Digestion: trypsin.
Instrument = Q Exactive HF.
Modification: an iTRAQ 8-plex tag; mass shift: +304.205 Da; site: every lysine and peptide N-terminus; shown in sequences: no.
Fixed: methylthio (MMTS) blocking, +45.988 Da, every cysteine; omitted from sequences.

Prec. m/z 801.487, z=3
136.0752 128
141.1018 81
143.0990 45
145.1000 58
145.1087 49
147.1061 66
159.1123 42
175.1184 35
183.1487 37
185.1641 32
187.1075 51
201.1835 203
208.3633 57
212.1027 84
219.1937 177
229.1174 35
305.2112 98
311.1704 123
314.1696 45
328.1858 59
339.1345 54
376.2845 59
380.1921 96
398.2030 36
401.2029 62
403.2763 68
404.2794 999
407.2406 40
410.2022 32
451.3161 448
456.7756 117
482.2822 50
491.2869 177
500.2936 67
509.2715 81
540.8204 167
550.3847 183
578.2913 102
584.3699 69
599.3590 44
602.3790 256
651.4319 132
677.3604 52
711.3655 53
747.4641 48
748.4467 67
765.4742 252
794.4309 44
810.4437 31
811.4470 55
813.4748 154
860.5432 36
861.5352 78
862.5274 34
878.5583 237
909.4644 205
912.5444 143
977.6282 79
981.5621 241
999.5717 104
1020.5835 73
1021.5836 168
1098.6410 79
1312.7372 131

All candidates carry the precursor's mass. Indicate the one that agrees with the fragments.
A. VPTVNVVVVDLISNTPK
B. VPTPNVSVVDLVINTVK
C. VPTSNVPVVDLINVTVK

VPTPNVSVVDLVINTVK (B). Matched b and y ions by option: 3 for A, 13 for B and 9 for C.

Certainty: 99%
Peak annotations: 404.2794 b1+, 451.3161 y1+, 602.3790 b3+, 765.4742 y4+, 981.5621 b7-H2O+, 878.5583 y5+, 550.3847 y2+, 813.4748 b5+, 912.5444 b6+, 651.4319 y3+, 1312.7372 b10+, 311.1704 internal PNV, 999.5717 b7+, 305.2112 intact tag, 212.1027 internal PN, 509.2715 internal PTPNV, 1098.6410 b8+, 977.6282 y6+, 861.5352 y5-NH3+, 584.3699 b3-H2O+, 748.4467 y4-NH3+, 401.2029 internal SVVD, 328.1858 internal VDL, 376.2845 a1+, 187.1075 internal VS, 747.4641 y4-H2O+, 314.1696 internal VVD, 159.1123 internal VS-CO, 398.2030 internal PNVS, 860.5432 y5-H2O+, 229.1174 internal DL, 410.2022 internal PTPN